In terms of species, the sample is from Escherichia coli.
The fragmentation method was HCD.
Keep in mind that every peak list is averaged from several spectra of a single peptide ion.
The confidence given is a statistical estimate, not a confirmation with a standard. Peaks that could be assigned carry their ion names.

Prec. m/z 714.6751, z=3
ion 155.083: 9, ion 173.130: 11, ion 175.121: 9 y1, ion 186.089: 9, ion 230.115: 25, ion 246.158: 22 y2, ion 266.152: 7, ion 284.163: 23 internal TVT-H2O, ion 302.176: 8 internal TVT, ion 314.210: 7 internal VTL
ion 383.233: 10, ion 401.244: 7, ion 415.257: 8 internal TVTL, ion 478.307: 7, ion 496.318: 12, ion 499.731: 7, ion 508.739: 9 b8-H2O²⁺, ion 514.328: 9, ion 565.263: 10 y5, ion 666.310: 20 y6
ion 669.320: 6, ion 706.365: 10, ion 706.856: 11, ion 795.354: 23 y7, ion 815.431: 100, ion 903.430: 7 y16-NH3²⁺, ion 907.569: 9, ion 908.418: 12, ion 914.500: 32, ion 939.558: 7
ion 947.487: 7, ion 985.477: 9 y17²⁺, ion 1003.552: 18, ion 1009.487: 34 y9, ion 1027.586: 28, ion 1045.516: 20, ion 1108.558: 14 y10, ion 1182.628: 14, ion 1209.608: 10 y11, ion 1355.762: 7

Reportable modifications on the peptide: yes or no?
Yes, specifically carboxylation on K1.

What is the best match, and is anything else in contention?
{"K[+43.9898]FQYGQHTVTLETGMMAR": 0.99}

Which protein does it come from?
Polyribonucleotide nucleotidyltransferase (pnp, P05055), residues 8 to 25.

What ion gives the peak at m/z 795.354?
m/z 795.354 = y7; the last 7 residues (ETGMMAR), charge 1+.